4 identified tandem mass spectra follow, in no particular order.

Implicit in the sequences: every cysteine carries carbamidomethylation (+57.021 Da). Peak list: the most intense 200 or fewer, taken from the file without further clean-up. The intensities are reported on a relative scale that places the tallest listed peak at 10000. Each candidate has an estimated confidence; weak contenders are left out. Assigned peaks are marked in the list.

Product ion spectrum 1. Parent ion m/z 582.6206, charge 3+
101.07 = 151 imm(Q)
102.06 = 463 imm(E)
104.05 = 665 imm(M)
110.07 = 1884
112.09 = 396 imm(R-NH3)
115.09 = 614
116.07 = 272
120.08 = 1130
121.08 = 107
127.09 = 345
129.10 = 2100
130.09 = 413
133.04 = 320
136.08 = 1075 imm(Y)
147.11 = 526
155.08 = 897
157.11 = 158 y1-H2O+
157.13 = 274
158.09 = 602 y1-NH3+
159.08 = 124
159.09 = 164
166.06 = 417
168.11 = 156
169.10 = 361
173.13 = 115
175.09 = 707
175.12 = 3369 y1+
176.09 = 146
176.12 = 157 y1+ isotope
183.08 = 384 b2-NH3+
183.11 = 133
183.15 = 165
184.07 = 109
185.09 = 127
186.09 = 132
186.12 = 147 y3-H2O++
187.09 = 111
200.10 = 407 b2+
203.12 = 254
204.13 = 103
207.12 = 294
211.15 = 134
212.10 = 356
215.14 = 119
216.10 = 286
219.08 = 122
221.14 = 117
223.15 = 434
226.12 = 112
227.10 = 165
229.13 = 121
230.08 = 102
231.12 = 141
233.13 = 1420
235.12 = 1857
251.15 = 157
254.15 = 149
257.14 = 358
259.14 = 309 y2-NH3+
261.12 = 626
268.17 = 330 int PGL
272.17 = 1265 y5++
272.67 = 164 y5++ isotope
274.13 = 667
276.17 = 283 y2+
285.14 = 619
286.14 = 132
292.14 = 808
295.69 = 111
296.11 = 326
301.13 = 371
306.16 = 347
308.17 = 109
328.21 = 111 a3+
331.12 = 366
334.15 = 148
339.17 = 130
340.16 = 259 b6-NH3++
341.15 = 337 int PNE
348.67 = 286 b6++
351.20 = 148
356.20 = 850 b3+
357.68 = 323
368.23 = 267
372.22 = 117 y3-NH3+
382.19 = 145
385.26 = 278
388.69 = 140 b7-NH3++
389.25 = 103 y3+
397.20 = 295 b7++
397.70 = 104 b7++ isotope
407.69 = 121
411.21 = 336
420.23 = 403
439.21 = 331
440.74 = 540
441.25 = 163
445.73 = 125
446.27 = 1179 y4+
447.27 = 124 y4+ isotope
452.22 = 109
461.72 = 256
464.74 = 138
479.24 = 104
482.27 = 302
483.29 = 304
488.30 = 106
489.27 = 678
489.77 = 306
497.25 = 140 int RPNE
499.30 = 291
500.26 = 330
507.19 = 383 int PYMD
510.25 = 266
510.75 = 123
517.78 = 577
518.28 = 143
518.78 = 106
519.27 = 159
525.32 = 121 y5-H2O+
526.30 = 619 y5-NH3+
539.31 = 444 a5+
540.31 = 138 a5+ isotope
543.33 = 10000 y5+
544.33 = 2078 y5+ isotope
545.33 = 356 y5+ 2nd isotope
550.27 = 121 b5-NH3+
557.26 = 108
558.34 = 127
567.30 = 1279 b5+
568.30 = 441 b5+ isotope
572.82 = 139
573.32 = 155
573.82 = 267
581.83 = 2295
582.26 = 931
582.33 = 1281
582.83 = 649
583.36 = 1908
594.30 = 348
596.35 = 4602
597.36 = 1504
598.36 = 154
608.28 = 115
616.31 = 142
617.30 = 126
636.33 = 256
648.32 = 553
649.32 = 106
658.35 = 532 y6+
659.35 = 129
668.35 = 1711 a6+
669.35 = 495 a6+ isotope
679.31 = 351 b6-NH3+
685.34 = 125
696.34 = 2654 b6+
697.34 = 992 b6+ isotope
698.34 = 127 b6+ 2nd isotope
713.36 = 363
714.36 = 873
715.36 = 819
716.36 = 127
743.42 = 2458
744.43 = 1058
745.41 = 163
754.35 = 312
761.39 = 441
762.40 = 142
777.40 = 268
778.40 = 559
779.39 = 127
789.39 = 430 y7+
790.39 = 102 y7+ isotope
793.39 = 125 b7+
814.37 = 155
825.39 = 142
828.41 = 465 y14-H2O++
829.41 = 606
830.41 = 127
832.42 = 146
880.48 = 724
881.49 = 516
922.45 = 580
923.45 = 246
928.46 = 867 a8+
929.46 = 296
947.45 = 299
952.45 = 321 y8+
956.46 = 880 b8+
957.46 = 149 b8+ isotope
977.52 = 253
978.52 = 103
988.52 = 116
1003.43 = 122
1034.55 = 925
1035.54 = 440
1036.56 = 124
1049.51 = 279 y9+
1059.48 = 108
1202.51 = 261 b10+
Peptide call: AQRPNEPYMDPGLTR as its M+1 isotope
Posterior probability: 99%
Alternatives: none in contention
Mods: none

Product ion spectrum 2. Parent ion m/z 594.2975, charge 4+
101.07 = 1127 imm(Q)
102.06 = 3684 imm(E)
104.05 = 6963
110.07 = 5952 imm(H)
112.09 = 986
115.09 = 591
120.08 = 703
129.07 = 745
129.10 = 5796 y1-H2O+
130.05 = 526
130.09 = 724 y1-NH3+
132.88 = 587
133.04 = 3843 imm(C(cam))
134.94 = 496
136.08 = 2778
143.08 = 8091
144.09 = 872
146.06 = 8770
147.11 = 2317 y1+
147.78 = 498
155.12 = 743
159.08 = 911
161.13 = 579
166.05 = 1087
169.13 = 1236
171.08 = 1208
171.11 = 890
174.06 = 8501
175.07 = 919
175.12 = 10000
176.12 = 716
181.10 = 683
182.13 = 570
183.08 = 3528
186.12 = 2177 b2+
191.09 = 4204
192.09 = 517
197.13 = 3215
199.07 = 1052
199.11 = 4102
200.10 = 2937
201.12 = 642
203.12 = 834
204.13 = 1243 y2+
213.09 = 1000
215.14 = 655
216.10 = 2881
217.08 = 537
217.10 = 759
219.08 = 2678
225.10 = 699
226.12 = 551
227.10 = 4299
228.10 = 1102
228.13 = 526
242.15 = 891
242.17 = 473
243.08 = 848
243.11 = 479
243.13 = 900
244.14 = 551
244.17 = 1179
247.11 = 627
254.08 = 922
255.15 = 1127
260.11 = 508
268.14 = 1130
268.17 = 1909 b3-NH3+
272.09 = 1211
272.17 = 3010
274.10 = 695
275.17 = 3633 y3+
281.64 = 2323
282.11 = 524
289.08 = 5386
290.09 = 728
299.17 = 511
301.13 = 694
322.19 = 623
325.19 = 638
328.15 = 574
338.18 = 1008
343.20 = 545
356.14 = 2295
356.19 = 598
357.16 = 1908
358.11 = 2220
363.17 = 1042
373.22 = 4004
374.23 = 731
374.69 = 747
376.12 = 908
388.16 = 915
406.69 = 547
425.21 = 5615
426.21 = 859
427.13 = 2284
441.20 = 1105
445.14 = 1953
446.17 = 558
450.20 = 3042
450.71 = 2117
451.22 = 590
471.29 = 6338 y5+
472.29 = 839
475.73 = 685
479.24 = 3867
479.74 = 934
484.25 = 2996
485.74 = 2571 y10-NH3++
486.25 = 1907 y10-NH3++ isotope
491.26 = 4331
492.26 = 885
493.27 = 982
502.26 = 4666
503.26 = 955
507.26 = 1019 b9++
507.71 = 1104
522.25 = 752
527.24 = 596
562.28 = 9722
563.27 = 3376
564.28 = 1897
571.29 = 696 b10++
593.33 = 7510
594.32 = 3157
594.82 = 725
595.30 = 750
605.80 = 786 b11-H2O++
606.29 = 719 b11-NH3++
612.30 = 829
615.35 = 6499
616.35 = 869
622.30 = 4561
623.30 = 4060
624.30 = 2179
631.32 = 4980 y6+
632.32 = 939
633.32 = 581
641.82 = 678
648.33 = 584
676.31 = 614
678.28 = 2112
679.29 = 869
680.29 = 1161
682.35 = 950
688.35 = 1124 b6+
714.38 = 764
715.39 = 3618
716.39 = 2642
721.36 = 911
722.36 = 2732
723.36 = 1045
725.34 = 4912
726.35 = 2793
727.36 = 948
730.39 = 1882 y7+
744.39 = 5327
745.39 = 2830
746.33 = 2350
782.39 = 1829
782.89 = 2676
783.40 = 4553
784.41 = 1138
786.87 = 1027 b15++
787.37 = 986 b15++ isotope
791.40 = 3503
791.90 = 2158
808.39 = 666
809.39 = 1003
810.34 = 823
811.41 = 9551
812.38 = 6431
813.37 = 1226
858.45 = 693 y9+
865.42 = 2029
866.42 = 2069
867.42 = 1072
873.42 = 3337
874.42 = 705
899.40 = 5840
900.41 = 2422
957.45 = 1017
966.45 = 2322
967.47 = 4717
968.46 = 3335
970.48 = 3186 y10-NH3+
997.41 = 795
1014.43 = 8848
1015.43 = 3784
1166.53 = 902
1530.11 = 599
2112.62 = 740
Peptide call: GKVHEHPDLQSASEGAVCPVAGK as its M+1 isotope
Posterior probability: 99%
Alternatives: none in contention
Mods: only the fixed ones

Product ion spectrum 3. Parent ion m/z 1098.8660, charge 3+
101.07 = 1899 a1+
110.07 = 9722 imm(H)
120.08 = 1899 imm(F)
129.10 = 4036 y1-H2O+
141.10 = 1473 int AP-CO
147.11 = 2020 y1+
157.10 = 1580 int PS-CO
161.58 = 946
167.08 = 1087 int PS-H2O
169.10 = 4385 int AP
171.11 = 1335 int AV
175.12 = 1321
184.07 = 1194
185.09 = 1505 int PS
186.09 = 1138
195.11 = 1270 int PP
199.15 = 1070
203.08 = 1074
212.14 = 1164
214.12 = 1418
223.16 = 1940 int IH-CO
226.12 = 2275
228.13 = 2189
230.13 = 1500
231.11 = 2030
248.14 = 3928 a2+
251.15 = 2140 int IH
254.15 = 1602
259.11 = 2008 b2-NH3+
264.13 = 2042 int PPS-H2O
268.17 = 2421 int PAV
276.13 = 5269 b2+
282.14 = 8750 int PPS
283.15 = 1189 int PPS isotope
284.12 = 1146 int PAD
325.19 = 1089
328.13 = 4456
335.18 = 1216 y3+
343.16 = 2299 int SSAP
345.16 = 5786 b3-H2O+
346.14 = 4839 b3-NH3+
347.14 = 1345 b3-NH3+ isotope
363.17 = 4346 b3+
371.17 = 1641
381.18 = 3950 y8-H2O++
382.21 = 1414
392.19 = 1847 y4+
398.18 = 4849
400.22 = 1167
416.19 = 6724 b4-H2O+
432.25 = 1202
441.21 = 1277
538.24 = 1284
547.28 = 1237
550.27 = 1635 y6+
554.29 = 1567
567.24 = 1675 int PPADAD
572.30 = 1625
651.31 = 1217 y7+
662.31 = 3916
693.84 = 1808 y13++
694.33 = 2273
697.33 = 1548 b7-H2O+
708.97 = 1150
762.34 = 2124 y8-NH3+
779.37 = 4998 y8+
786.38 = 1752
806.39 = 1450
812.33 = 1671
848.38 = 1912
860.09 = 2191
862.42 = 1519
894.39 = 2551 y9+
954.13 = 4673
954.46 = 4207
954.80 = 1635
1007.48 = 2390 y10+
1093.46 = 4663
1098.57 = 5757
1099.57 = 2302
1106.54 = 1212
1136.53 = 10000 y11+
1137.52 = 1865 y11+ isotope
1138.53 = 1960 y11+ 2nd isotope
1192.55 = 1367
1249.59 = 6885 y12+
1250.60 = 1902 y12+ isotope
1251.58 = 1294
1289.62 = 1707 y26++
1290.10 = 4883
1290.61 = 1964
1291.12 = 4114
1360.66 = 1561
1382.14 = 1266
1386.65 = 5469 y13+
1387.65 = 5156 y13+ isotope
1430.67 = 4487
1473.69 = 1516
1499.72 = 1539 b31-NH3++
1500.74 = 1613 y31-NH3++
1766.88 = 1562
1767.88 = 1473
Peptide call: QFSAPPSPPADADSSAPAVIHIEIDQTGTGGMK as its M+2 isotope
Posterior probability: 99%
Alternatives: none in contention
Mods: none

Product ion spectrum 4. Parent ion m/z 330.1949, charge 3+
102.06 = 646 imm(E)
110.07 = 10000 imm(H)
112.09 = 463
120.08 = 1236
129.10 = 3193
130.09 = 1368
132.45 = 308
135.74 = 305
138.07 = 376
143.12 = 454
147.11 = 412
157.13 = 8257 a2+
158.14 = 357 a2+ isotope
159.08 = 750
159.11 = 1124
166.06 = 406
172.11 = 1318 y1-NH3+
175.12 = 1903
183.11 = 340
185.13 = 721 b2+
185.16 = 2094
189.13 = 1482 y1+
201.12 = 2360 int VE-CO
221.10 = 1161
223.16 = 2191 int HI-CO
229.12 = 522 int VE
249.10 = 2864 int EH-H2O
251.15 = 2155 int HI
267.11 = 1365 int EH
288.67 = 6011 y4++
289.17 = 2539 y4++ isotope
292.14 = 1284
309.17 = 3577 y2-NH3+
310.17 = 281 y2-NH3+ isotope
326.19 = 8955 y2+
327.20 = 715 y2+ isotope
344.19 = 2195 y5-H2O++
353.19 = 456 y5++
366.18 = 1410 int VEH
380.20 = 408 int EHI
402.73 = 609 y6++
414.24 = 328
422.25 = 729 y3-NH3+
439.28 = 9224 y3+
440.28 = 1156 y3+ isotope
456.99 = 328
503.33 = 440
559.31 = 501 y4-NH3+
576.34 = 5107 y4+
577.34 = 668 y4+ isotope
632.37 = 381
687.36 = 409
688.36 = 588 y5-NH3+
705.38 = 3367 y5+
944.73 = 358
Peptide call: ALVEHIHR(me)
Posterior probability: 90%
Alternatives: none in contention
Mods: methylation on R8

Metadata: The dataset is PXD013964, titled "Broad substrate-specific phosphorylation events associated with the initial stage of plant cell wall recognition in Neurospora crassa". The specimen is from Neurospora crassa. Experimental condition: strain: FGSC 2489; genotype: wild type; medium: Vogel's salts, pre-grown on 2% sucrose; treatment: D-galacturonic acid + L-rhamnose; dose: 1 mM each; time: 2 minute. Proteolytic enzyme: trypsin. The instrument used was Q Exactive.